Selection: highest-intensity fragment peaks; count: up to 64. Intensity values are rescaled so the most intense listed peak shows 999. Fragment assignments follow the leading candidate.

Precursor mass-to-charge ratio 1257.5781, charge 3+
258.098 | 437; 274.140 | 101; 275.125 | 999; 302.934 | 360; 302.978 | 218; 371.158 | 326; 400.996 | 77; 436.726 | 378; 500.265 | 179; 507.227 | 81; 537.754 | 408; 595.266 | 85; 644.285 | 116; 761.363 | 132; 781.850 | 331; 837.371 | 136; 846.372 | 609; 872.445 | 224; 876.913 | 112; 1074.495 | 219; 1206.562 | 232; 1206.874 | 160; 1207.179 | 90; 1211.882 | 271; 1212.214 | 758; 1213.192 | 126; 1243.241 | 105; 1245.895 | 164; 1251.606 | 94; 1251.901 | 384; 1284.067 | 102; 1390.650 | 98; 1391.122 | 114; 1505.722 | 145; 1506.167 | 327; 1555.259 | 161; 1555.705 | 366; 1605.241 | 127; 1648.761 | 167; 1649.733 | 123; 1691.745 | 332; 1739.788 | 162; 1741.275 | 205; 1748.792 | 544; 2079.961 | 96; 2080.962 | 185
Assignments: 275.125 b2 | 1212.214 y32(3+) iso1 | 846.372 y14(2+) | 1748.792 y31(2+) | 537.754 y9(2+) | 1251.901 parent-17(3+) | 436.726 y7(2+) | 1691.745 y14 | 781.850 y13(2+) | 371.158 b3-18 | 1211.882 y32(3+) | 872.445 y7 | 1074.495 y9 | 1741.275 b31-18(2+) | 2080.962 b19 iso1 | 500.265 y4 | 1739.788 y31-18(2+) | 837.371 y14-18(2+) | 761.363 b7 | 644.285 b6-18 | 876.913 b16(2+) | 274.140 int(SSV) | 1390.650 y24(2+) | 2079.961 b19 | 595.266 y10(2+)
Suggested sequence: HHNSSVVTETISETTEVLDEPFEDSDSERPMPR
Estimated confidence: 90%
Not ruled out: none
Monoisotopic mass: 3769.7013 Da
Cleavages seen: 11 of 32
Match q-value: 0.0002
Observed mass: 3769.712 Da

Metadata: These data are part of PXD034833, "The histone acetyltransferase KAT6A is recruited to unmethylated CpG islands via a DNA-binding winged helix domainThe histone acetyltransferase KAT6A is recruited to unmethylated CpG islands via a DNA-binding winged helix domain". This sample is of Homo sapiens origin. Experimental condition: strain: HEK293; material: cells; extract: FLAG immunoprecipitation. For digestion, trypsin was used. The measurements used Q Exactive HF as the mass spectrometer and HCD for fragmentation.